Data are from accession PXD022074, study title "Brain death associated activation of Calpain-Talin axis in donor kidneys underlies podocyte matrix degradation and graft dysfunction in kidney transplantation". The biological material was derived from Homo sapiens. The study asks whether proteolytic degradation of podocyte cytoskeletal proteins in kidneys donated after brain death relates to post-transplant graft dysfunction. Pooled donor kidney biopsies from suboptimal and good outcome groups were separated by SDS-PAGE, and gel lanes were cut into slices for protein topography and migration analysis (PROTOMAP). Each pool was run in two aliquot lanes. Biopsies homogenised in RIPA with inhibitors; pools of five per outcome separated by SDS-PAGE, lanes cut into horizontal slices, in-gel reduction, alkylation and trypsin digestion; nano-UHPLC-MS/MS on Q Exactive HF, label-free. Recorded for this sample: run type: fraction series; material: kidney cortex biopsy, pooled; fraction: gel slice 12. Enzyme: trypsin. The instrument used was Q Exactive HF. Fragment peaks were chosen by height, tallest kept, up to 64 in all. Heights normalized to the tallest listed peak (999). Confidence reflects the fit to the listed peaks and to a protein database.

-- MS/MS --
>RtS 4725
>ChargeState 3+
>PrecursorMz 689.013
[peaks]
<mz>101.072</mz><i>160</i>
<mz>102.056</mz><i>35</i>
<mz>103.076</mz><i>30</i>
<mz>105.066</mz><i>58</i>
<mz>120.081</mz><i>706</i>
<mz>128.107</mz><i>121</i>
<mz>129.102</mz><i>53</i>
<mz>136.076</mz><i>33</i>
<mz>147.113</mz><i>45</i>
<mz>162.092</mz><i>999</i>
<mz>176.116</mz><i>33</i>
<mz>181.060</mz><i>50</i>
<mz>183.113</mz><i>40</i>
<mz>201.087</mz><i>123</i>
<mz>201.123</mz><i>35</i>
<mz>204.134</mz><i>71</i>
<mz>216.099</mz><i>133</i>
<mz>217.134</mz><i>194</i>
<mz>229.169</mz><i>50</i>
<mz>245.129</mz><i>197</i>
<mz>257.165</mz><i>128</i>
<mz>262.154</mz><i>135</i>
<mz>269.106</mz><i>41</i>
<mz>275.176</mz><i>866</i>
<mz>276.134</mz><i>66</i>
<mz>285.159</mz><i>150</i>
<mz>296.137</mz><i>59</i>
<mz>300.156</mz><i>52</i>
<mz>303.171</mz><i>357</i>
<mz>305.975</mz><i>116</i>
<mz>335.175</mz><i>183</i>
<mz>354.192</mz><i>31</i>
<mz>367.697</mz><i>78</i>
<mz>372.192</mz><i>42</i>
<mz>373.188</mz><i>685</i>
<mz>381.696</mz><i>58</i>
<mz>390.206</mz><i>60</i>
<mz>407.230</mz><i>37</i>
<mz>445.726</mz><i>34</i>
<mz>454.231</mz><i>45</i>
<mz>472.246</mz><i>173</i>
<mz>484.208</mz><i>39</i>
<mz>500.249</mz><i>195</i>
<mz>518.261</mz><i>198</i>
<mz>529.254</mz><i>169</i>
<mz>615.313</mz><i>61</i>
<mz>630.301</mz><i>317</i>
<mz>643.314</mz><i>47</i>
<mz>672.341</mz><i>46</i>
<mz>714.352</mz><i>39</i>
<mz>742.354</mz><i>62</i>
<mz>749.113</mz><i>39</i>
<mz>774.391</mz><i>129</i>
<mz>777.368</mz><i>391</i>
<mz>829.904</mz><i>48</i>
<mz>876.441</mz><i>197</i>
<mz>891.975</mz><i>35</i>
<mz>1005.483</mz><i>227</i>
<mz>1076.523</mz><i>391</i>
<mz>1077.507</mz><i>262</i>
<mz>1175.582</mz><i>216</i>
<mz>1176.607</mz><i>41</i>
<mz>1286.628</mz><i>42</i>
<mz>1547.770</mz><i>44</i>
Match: (ac)-FLSQPFQVAEVFTGHMGK
Conf.: 85%
Close rivals: none of these, 15%
PTMs: acetylation on the N-terminus | Formula: C96H141N23O26S | Monoisotopic mass: 2064.0139 Da | Explained intensity: 81% | From protein: ATP synthase F(1) complex subunit beta, mitochondrial (ATP5F1B, P06576) | Protein's organism: Homo sapiens
Fragment matches:
m/z 147.113: y1
m/z 204.134: y2
m/z 335.175: y3
m/z 529.254: y5
m/z 630.301: y6
m/z 777.368: y7
m/z 876.441: y8
m/z 1005.483: y9
m/z 1076.523: y10
m/z 1175.582: y11
m/z 1547.770: y14
m/z 774.391: y14++
m/z 303.171: b2
m/z 390.206: b3
m/z 518.261: b4
m/z 615.313: b5
m/z 129.102: y1-H2O
m/z 1286.628: y12-NH3
m/z 829.904: y15-NH3++
m/z 285.159: b2-H2O
m/z 372.192: b3-H2O
m/z 500.249: b4-H2O
m/z 162.092: a1
m/z 275.176: a2
m/z 183.113: int(LS-H2O)
m/z 201.087: int(AE)
m/z 201.123: int(LS)
m/z 216.099: int(SQ)
m/z 217.134: int(PF-CO)
m/z 245.129: int(PF)
m/z 269.106: int(HM)
m/z 276.134: int(FQ)
m/z 296.137: int(TGH)
m/z 300.156: int(VAE)
m/z 373.188: int(QPF)
m/z 101.072: imm Q
m/z 102.056: imm E
m/z 120.081: imm F